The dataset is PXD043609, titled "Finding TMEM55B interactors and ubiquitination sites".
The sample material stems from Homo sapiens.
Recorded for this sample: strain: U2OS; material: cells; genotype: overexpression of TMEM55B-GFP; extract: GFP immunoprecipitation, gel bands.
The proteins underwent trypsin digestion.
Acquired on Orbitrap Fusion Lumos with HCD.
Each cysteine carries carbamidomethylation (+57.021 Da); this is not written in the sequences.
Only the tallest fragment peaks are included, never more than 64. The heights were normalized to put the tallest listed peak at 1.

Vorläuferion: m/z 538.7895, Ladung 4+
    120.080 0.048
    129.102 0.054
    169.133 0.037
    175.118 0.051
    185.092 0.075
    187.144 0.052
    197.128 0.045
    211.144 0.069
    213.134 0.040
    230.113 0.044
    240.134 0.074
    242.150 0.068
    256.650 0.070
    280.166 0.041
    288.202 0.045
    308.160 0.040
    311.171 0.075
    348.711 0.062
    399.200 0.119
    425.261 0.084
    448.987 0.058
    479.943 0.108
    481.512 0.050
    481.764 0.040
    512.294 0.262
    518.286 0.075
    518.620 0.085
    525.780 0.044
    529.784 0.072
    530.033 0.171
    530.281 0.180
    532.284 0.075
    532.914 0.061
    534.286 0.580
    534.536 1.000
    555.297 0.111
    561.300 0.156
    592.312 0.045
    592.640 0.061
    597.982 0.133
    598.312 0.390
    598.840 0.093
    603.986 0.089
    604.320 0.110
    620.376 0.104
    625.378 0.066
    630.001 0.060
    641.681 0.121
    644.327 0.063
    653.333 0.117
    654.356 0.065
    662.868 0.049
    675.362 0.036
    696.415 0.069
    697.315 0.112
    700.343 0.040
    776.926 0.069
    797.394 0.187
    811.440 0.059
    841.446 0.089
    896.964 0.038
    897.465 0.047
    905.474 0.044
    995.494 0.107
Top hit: QTLQEDLQKEKDALSHLR - firm, 99%
Modifications: none; Molecular formula: C91H154N28O32; Precursor mass error: +0.2 ppm; Explained intensity: 59%; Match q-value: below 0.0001; Species: Homo sapiens
Marked peaks: [(175.118, "y1"), (213.134, "y3(2+)"), (230.113, "b2"), (242.150, "LQ internal"), (256.650, "y4(2+)"), (288.202, "y2"), (348.711, "y6(2+)"), (425.261, "y3"), (479.943, "y12(3+)"), (481.512, "y16(4+)"), (481.764, "y16(4+) iso1"), (512.294, "y4"), (518.286, "y13(3+)"), (518.620, "y13(3+) iso1"), (534.286, "precursor-H2O(4+)"), (534.536, "precursor-NH3(4+)"), (561.300, "y14(3+)"), (598.840, "y10(2+)"), (603.986, "y15(3+)"), (604.320, "y15(3+) iso1"), (625.378, "y5"), (641.681, "y16(3+)"), (654.356, "y11-NH3(2+)"), (662.868, "y11(2+)"), (675.362, "y17(3+)"), (696.415, "y6"), (697.315, "b6-H2O"), (776.926, "y13(2+)"), (811.440, "y7"), (841.446, "y14(2+)"), (896.964, "y15-NH3(2+)"), (897.465, "y15-NH3(2+) iso1"), (905.474, "y15(2+)")]